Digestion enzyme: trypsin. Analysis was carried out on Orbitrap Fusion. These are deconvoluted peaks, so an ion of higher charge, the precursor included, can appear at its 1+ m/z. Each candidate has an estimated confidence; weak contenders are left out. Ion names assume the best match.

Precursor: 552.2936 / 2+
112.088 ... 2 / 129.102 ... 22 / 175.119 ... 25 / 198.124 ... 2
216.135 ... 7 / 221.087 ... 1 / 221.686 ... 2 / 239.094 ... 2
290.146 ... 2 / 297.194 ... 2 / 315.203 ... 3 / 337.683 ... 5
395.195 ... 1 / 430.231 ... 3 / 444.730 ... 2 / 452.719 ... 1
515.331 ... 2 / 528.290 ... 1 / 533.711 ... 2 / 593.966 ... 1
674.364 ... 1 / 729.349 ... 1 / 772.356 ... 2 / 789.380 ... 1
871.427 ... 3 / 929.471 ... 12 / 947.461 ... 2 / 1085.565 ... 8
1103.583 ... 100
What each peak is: 112.088: imm R-NH3; 175.119: y1; 198.124: b2-H2O; 216.135: b2; 290.146: y2; 297.194: b3-H2O; 315.203: b3; 337.683: y5²⁺; 395.195: y6²⁺; 430.231: b4; 444.730: y7²⁺; 528.290: y4-NH3; 674.364: y5; 772.356: y6-NH3; 789.380: y6; 871.427: y7-NH3; 929.471: b8; 1103.583: parent
Rank 1: SKVDEVRDR - 99%
Elemental formula: C44H78N16O17
Calculated monoisotopic mass: 1102.5731 Da
Precursor error: -0.4 ppm
Precursor neutral mass: 1102.573 Da